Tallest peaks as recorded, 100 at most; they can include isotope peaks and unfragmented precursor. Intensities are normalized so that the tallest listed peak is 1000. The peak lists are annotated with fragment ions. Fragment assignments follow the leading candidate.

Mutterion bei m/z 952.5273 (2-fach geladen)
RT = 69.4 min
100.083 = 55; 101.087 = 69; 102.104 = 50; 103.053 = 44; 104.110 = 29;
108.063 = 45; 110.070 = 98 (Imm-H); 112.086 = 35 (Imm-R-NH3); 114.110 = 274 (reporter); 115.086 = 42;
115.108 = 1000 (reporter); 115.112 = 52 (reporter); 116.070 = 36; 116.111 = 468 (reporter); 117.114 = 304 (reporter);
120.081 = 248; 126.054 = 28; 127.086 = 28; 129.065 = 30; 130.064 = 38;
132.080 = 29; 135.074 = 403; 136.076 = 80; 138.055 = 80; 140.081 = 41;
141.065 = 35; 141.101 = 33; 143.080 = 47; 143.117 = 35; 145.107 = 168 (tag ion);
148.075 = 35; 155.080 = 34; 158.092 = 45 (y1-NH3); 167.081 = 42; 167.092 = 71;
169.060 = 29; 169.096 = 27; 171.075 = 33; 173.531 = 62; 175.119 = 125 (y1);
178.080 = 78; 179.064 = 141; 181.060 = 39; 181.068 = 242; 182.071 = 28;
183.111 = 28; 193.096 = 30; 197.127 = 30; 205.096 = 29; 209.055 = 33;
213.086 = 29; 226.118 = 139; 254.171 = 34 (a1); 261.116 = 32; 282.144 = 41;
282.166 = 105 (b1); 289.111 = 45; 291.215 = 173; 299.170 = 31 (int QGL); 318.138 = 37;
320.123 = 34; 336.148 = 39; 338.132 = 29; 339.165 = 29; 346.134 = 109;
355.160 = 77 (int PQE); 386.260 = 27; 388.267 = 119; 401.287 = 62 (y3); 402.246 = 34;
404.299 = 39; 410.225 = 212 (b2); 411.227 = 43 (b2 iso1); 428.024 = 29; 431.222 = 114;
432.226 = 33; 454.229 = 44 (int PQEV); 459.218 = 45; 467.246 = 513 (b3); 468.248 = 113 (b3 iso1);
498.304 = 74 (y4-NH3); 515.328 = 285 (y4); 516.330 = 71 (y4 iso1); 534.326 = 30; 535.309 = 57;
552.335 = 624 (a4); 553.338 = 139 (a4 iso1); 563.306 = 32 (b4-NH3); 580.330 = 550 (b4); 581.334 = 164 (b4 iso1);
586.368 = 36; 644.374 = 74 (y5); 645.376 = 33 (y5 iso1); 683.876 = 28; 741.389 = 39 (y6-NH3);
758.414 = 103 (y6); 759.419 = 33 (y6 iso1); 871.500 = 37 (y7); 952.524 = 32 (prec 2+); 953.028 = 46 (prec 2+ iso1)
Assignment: (+144.10)-HQGLPQEVLNENLLR (prob. 0.99)
Mods: an iTRAQ 4-plex tag on the N-terminus
Calculated mass: 1903.0397 Da
Mass error: +0.2 ppm
Share of listed intensity explained: 61%
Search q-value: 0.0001
From protein: Alpha-S1-casein (CSN1S1, P02662)
Protein positions: 23-37
Residues whose order the peaks leave open: P5-V8

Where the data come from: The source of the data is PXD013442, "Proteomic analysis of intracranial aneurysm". Sample origin: Homo sapiens. The sample: material: brain vessel tissue; groups in itraq mix: control and three intracranial aneurysm subgroups (pooled). Protease used: trypsin. Note that the data were acquired on LTQ Orbitrap with HCD fragmentation.